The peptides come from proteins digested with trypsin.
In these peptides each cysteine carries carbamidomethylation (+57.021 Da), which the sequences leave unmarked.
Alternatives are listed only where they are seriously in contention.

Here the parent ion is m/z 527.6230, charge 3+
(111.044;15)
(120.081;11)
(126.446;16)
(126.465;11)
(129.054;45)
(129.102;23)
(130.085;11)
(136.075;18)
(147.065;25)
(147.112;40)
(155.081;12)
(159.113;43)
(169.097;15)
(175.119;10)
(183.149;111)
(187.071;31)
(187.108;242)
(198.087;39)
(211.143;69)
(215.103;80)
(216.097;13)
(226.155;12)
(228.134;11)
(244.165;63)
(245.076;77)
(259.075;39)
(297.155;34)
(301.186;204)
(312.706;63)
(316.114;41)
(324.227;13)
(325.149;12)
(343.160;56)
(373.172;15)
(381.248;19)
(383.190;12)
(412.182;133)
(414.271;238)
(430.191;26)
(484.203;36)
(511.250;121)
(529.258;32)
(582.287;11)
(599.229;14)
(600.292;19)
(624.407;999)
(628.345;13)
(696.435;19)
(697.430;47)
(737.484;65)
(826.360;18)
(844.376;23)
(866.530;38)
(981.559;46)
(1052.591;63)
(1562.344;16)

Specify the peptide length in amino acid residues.
15 residues long.

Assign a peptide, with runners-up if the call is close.
* DVQSVADELPIIGPK (0.99)

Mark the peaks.
129.102 [y1-H2O] | 130.085 [y1-NH3] | 147.112 [y1] | 155.081 [int. GP] | 183.149 [int. LP-CO] | 187.071 [int. AD] | 187.108 [a2] | 198.087 [int. QS-H2O] | 211.143 [int. LP] | 215.103 [b2] | 216.097 [int. QS] | 226.155 [y2-H2O] | 228.134 [int. VQ] | 244.165 [y2] | 245.076 [int. DE] | 301.186 [y3] | 312.706 [y6 2+] | 316.114 [int. ADE] | 324.227 [int. LPI] | 325.149 [b3-H2O] | 343.160 [b3] | 373.172 [int. SVAD] | 381.248 [int. PIIG] | 412.182 [b4-H2O] | 414.271 [y4] | 430.191 [b4] | 511.250 [b5-H2O] | 529.258 [b5] | 582.287 [b6-H2O] | 600.292 [b6] | 624.407 [y6] | 737.484 [y7] | 826.360 [b8-H2O] | 844.376 [b8] | 866.530 [y8] | 981.559 [y9] | 1052.591 [y10]

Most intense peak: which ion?
The signal at m/z 624.407 corresponds to y6, namely the last 6 residues (PIIGPK), charge 1+.

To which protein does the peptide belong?
Tryptophan synthase (SMACR_08139, A0A8S8ZDN7), residues 687 to 701.

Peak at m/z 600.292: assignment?
The ion b6 accounts for m/z 600.292: the first 6 residues (DVQSVA), charge 1+.

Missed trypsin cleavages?
Missed sites: 0.